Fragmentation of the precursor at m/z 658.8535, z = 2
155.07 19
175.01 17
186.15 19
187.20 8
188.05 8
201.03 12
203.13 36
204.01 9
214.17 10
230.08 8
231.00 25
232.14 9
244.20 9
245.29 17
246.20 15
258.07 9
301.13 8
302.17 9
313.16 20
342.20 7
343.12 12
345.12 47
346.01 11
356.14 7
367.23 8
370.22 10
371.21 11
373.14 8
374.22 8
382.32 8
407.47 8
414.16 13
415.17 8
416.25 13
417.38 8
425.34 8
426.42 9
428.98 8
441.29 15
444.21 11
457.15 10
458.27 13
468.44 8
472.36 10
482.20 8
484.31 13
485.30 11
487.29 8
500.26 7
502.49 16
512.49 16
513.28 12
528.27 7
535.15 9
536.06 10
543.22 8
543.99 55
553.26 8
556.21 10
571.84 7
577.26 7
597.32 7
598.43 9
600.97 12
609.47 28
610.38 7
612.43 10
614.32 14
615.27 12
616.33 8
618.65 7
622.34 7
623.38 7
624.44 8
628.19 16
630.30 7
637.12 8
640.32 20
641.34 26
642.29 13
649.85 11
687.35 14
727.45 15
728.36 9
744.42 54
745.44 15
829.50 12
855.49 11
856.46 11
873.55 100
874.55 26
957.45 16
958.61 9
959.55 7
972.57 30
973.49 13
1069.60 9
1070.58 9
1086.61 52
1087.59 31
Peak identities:
246.20  y2 +VK
374.22  y3 +Q
744.42  y7
873.55  y8 +E
972.57  y9 +V
1086.61  y10 +N
543.99  y10++
609.47  y11++ +M
231.00  b2 +VM
345.12  b3 +N
444.21  b4 +V
630.30  b6 +EG
484.31  y4-H2O
612.43  y5-H2O
727.45  y7-NH3
855.49  y8-H2O
856.46  y8-NH3
1069.60  y10-NH3
556.21  b5-NH3
203.13  a2
416.25  a4
687.35  b7 or y6
649.85  prec-H2O++
728.36  y7-NH3 M+1
745.44  y7 M+1
874.55  y8 M+1
973.49  y9 M+1
1087.59  y10 M+1
Peptide matches:
1. VMNVEGGKQQVK - 0.99
Modifications: none
Chemical formula: C55H97N17O18S
Calculated monoisotopic mass: 1315.6918 Da
Mass error: +0.5 ppm
Share of listed intensity explained: 47%
Cleavages seen: 8 of 11
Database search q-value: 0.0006
Observed mass: 1315.692 Da
Residues the ladder does not order: G7-Q9, V11-K12

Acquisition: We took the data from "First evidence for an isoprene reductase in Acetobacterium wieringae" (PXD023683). Experimental condition: organism: enrichment culture (Acetobacterium wieringae and Comamonas sp.); material: cells; medium: H2/bicarbonate minimal medium; treatment: isoprene; time: 10 days. Cleaved with trypsin. The measurements used Orbitrap Fusion Lumos as the mass spectrometer and HCD for fragmentation. MS2 resolution: low (0.5 m/z tolerance).